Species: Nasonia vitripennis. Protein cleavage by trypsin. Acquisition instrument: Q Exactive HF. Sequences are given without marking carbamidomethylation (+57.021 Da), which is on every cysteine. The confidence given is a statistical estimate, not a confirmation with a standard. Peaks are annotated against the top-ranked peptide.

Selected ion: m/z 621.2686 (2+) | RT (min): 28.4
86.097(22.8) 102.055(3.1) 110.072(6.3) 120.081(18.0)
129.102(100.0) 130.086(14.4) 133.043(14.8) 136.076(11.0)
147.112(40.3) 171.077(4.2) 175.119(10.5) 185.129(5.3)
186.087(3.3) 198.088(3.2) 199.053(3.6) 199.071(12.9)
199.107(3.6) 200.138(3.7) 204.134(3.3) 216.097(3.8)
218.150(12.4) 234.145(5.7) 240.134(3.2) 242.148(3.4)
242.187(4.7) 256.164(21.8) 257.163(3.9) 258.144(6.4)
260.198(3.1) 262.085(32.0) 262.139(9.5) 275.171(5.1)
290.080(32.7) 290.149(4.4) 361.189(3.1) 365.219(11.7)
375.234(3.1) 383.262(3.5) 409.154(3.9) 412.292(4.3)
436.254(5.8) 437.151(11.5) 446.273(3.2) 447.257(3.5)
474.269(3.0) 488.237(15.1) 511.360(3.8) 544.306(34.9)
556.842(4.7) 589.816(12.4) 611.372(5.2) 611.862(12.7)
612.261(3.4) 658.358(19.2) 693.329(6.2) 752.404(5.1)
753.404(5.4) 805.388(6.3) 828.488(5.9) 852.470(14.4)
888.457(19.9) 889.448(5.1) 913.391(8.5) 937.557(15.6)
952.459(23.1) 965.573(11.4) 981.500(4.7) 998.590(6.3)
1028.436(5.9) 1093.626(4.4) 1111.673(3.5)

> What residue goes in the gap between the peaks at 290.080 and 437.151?
Subtraction gives 147.071, which matches the residue mass of phenylalanine (F) (147.068).

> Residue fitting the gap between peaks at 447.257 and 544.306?
Here the gap is 97.049, a match for proline (P) with its residue mass of 97.053.

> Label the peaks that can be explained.
129.102: y1-H2O | 147.112: y1 | 544.306: y6 | 290.080: b2 | 262.085: a2 | 952.459: y9 | 888.457: y9-CH4SO | 658.358: y7 | 120.081: immonium F | 133.043: a1 | 130.086: y1-NH3 | 437.151: b3 | 805.388: y8 | 409.154: a3 | 447.257: y5 | 612.261: precursor-H2O++ | 102.055: immonium E

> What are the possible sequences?
CEFM[Oxidation]NPGGSVK, 0.99

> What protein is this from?
Cystathionine beta-synthase (100115316, A0A7M7GAW2), residues 70 to 80.

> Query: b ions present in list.
b2 and b3.